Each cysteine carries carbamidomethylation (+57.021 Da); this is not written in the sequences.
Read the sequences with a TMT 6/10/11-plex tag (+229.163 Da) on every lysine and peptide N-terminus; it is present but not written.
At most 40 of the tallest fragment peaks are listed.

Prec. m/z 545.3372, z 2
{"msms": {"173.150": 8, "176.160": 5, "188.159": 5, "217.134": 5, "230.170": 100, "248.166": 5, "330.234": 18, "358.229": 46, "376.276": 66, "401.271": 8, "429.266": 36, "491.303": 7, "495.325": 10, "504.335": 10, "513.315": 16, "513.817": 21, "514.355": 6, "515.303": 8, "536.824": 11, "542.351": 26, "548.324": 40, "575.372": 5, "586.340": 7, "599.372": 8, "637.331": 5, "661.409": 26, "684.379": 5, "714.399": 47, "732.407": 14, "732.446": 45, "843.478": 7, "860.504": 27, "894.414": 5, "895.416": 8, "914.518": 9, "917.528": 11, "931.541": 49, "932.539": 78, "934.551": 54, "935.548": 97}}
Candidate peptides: {"GALDGAK": 0.80}
Ion assignments:
| m/z | ion |
|---|---|
| 230.17 | whole tag |
| 376.28 | y1 |
| 714.40 | b6 |
| 358.23 | b2 |
| 732.45 | y5 |
| 330.23 | a2 |
| 536.82 | precursor-17(2+) |
| 504.34 | y3 |
| 586.34 | b4 |

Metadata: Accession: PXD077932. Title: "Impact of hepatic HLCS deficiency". Sample species: Mus musculus. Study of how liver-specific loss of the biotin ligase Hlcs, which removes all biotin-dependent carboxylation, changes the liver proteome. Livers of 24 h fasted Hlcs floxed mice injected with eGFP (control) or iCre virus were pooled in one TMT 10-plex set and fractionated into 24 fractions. Recorded for this sample: run type: fraction series; material: liver; genotype: Hlcs floxed; time: 24 h fasted; tmt mix: eGFP-injected control and iCre-injected Hlcs liver knockout; fraction: 2. The digestion used trypsin. Acquisition details: instrument Orbitrap Fusion Lumos, fragmentation HCD.